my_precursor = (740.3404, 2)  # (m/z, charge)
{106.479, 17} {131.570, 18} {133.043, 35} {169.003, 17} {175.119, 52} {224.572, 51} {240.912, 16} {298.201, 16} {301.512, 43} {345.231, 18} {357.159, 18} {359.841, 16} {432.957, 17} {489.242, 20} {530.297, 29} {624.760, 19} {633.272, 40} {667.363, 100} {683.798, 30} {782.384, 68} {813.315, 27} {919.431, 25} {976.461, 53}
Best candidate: LTC(cam)EGHDHANAVR, probability 99%
Elemental formula: C59H94N22O21S | Mass error: -1.5 ppm | Intensity explained: 69% | Organism: Streptomyces peucetius | Observed mass: 1478.666 Da | Residues whose order the peaks leave open: C3-E4, A9-N10, A11-V12
Fragment assignments: 175.119 y1, 345.231 y3, 530.297 y5, 667.363 y6, 782.384 y7, 919.431 y8, 976.461 y9, 633.272 y11++, 683.798 y12++, 813.315 b7, 624.760 y11-NH3++, 357.159 b3-H2O, 133.043 Imm-C(cam)

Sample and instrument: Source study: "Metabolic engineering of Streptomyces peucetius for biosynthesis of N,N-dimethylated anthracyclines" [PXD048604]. The sample was sourced from Streptomyces peucetius subsp. caesius. Proteins were cut into peptides with trypsin. Instrument: Q Exactive HF, HCD.